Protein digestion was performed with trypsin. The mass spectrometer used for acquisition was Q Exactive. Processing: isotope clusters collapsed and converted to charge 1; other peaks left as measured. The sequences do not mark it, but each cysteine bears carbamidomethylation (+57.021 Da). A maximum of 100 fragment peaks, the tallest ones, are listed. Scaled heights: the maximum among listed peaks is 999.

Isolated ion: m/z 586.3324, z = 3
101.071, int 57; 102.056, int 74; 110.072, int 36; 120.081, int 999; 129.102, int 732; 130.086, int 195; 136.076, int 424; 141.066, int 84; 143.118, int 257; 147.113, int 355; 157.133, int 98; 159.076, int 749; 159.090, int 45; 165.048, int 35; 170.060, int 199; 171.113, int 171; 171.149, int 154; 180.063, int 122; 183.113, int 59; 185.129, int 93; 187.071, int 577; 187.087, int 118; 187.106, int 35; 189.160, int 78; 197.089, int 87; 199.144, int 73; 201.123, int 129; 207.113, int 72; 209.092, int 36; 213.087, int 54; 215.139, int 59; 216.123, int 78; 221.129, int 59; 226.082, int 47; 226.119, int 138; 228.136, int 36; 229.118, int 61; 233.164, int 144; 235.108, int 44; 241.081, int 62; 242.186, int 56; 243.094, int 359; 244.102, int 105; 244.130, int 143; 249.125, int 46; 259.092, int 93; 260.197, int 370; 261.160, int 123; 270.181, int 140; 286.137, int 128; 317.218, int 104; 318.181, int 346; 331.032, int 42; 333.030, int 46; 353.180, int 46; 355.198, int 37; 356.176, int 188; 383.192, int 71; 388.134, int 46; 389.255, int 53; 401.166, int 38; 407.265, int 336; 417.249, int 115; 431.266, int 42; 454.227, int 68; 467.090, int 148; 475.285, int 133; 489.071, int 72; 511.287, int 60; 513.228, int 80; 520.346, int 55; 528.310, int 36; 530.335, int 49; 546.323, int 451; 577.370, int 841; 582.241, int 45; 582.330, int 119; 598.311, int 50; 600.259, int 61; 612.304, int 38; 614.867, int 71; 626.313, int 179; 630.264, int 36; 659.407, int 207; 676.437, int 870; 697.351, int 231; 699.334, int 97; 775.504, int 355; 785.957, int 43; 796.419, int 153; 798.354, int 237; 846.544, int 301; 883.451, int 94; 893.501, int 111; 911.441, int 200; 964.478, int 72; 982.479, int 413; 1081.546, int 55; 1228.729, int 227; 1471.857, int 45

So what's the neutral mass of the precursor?
Using (m/z − 1.00728) × 3, the mass is 1755.975 Da.

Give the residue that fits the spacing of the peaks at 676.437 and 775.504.
Gap 99.067: valine (V), residue mass 99.068.

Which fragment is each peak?
147.113 -> y1 +K | 260.197 -> y2 +L | 407.265 -> y3 +F | 520.346 -> y4 +I | 577.370 -> y5 +G | 676.437 -> y6 +V | 775.504 -> y7 +V | 846.544 -> y8 +A | 1228.729 -> y12 | 614.867 -> y12^2+ | 1471.857 -> y14 +DK | 785.957 -> y15^2+ +V | 187.071 -> b2 +DA | 286.137 -> b3 +V | 401.166 -> b4 +D | 626.313 -> b6 +KP | 798.354 -> b8 +DG | 911.441 -> b9 +L | 982.479 -> b10 +A | 1081.546 -> b11 +V | 129.102 -> y1-H2O | 130.086 -> y1-NH3 | 242.186 -> y2-H2O | 389.255 -> y3-H2O | 659.407 -> y6-NH3 | 964.478 -> b10-H2O | 159.076 -> a2 | 883.451 -> a9 | 143.118 -> int. AV-CO | 157.133 -> int. LA-CO | 171.113 -> int. AV | 171.149 -> int. VV-CO | 185.129 -> int. LA | 199.144 -> int. VV | 213.087 -> int. PD | 233.164 -> int. IF-CO | 244.130 -> int. DK | 261.160 -> int. IF | 270.181 -> int. AVV | 318.181 -> int. GIF | 383.192 -> int. PDGL | 417.249 -> int. VGIF | 431.266 -> int. GIFL | 454.227 -> int. PDGLA | 120.081 -> immonium F

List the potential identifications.
DAVDKPDGLAVVGIFLK (99%)

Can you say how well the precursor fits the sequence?
theoretical_mz=586.3330; error=-1.0 ppm.

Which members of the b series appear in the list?
b2, b3, b4, b6, b8, b9, b10 and b11.